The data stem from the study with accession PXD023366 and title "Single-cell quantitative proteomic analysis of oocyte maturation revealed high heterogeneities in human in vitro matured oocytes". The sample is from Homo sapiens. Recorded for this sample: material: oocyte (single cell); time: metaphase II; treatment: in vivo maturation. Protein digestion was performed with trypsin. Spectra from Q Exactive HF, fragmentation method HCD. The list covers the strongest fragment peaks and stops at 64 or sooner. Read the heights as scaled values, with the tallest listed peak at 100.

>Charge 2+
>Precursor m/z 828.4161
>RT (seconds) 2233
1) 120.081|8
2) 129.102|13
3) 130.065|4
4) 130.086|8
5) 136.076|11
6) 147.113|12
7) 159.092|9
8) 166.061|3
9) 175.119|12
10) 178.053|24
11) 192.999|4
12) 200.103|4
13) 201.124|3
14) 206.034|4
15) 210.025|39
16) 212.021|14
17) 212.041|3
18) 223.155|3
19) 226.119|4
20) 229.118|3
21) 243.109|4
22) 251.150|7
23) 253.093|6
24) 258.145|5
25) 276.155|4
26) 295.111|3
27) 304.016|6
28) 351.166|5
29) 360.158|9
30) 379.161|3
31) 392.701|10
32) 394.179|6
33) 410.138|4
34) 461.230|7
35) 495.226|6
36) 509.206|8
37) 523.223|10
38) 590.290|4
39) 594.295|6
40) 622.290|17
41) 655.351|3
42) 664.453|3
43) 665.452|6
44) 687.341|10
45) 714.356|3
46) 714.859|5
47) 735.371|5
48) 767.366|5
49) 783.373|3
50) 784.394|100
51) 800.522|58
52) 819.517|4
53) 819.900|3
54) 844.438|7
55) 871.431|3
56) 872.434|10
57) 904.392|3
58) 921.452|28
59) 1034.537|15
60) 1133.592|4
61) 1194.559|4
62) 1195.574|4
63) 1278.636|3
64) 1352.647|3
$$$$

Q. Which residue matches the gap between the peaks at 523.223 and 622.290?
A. Delta = 99.067; match: valine (V) (residue mass 99.068).

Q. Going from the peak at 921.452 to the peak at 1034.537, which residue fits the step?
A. A gap of 113.085 fits leucine or isoleucine (L/I), residue mass 113.084.

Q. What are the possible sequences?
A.
1. LDMYVLHPPSAGAER, probability 99%

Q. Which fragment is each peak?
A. 784.39 (y8) | 921.45 (y9) | 622.29 (b5) | 1034.54 (y10) | 175.12 (y1) | 136.08 (Y immonium) | 872.43 (b7) | 392.70 (y8^2+) | 687.34 (y7) | 523.22 (b4) | 360.16 (b3) | 509.21 (int. DMYV) | 844.44 (a7) | 251.15 (int. LH) | 461.23 (y9^2+) | 394.18 (int. MYV) | 495.23 (a4) | 594.30 (a5) | 767.37 (y8-NH3) | 735.37 (b6) | 714.86 (y13^2+ isotope) | 410.14 (int. DMY) | 590.29 (y6) | 200.10 (int. AGA) | 295.11 (int. MY) | 223.16 (int. LH-CO) | 229.12 (b2) | 819.90 (precursor-NH3^2+) | 714.36 (y13^2+) | 201.12 (a2)

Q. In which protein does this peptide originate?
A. Microtubule-associated protein 1S (MAP1S, Q66K74), residues 393 to 407.